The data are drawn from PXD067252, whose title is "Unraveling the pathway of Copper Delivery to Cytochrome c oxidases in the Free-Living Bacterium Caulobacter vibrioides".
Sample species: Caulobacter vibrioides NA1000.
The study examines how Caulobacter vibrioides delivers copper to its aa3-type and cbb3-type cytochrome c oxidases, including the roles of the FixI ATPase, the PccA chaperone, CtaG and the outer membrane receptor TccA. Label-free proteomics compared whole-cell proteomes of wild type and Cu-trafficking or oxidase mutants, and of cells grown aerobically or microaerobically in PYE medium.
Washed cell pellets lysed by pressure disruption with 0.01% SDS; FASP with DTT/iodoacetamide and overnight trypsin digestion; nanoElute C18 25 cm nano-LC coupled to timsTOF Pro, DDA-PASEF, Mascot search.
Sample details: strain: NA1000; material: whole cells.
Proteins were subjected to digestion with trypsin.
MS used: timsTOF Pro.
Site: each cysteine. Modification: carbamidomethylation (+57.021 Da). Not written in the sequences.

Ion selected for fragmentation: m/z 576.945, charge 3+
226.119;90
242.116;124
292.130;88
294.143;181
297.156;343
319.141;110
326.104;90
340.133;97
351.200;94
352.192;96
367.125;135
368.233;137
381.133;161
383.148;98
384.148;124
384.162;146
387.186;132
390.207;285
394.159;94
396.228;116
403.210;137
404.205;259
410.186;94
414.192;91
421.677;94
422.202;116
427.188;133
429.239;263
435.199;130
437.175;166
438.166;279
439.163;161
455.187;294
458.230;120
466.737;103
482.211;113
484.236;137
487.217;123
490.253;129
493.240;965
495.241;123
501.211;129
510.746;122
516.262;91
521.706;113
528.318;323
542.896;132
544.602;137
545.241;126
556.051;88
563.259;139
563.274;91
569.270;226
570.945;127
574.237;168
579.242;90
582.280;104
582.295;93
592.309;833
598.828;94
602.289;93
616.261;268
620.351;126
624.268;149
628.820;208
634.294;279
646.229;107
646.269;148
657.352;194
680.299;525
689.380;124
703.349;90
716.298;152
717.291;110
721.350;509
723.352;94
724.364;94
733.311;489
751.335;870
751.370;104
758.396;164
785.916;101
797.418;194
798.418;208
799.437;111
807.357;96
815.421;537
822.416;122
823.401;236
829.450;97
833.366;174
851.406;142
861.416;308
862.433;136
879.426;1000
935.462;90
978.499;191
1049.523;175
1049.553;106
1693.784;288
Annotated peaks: y2 294.143, y3 422.202, y4 493.240, y5 592.309, y6 721.350, y7 822.416, y8 879.426, y9 978.499, y10 1049.523, b4 384.148, b5 455.187, b7 680.299, b8 751.335, y6-CH4SO 657.352, y6-H2O 703.349, y7-CH4SO 758.396, y8-CH4SO 815.421, y8-H2O 861.416, y10-H2O 2+ 516.262, y12-H2O 2+ 628.820, b4-NH3 367.125, b5-H2O 437.175, b5-NH3 438.166, b8-H2O 733.311, b9-NH3 833.366, a5 427.188, parent-H2O 3+ 570.945, internal APQ 297.156, internal VGTE 387.186
Potential peptides:
* GPNDAPQAVGTEVAQM(+15.99)K, 99%
Modifications: oxidation on M16
Monoisotopic mass: 1727.8148 Da
Protein: Cell division protein FtsN (ftsN, B8GX61)
Protein positions: 59-75
Measured neutral mass: 1727.813 Da